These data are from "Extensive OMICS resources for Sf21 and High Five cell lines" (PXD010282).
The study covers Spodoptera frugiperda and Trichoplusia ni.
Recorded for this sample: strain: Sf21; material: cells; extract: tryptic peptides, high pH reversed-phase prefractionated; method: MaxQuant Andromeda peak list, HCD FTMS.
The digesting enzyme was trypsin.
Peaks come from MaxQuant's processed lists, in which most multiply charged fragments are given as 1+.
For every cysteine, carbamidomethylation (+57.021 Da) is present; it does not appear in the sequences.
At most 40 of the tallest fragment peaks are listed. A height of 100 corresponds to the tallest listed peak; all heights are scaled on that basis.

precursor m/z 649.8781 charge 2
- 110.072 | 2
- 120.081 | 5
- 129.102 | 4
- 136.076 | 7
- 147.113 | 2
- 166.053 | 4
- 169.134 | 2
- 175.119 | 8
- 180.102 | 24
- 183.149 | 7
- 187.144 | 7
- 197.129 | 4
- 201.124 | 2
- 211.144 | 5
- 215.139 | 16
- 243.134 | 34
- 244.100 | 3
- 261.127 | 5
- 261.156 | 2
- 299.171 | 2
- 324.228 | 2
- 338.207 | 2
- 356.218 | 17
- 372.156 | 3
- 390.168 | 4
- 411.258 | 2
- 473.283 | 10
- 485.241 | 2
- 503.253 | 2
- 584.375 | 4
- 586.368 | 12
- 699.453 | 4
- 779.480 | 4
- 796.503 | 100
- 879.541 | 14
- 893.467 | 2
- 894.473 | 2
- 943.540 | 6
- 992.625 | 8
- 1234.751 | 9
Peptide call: LELM(+15.99)PILGQLR
Probability correct: 99%
Competing matches: none
Molecular formula: C58H103N15O16S
Calculated monoisotopic mass: 1297.7428 Da
Backbone bonds with an ion: 7 of 10
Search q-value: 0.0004
Peaks accounted for: y1+ at 175.119, internal PI-CO at 183.149, internal PI at 211.144, a2+ at 215.139, b2+ at 243.134, internal LM(+15.99) at 261.127, internal LGQ at 299.171, internal PIL at 324.228, b3-H2O+ at 338.207, b3+ at 356.218, internal ELM(+15.99)-H2O at 372.156, internal ELM(+15.99) at 390.168, y4+ at 473.283, b4-H2O+ at 485.241, b4+ at 503.253, y5+ at 586.368, y6+ at 699.453, y7-NH3+ at 779.480, y7+ at 796.503, y8-CH4SO+ at 879.541, y8+ at 943.540, y9-CH4SO+ at 992.625